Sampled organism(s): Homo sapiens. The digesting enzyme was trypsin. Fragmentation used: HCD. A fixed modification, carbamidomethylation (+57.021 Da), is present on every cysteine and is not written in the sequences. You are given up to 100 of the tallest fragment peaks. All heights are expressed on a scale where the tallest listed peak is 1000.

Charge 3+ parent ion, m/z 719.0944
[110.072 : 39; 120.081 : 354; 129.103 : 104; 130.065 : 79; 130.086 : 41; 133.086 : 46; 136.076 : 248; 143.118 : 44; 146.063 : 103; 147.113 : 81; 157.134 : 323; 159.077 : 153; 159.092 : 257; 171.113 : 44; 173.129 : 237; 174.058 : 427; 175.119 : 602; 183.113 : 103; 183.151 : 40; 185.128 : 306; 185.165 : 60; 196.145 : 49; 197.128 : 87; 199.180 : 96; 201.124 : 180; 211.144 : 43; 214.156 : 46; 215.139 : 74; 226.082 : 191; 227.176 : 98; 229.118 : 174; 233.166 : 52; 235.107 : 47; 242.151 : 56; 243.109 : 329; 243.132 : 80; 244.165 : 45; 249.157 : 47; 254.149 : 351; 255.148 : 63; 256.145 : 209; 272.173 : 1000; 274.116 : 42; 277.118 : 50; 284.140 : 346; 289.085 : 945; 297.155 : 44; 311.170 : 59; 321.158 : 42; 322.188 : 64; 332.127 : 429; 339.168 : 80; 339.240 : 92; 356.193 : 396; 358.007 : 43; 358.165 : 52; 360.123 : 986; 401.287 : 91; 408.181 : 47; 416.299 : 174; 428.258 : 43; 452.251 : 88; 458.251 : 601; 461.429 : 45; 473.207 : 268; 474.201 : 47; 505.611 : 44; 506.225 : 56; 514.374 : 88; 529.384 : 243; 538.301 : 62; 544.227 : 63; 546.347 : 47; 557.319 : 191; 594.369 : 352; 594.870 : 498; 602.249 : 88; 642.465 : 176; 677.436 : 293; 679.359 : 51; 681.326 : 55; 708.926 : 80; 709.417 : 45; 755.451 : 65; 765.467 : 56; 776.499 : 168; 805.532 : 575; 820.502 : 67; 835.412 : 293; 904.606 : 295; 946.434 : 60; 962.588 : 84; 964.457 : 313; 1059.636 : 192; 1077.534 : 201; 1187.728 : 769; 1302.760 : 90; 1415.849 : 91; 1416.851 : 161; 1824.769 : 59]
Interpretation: LASLNQILDPWVYLLLRK
Match probability: 0.99
Modifications: none; Formula: C103H167N25O25; Theoretical neutral mass: 2154.2565 Da; Error: +2.3 ppm; Explained intensity: 30%; Bond coverage: 10 of 17; Protein: Prostaglandin E2 receptor EP3 subtype (PTGER3, P43115); Protein's organism: Homo sapiens
Fragment matches:
y9 1187.728
y6 805.532
y9++ M+1 594.870
int(LNQ) 356.193
y9++ 594.369
b3-H2O 254.149
a2 157.134
b2 185.128
y7 904.606
immonium W 159.092
immonium Y 136.076
y4 529.384
y5 642.465
y3 416.299
y1-H2O 129.103
y11 1415.849
y10 1302.760
y1 147.113
a3 244.165
y1-NH3 130.086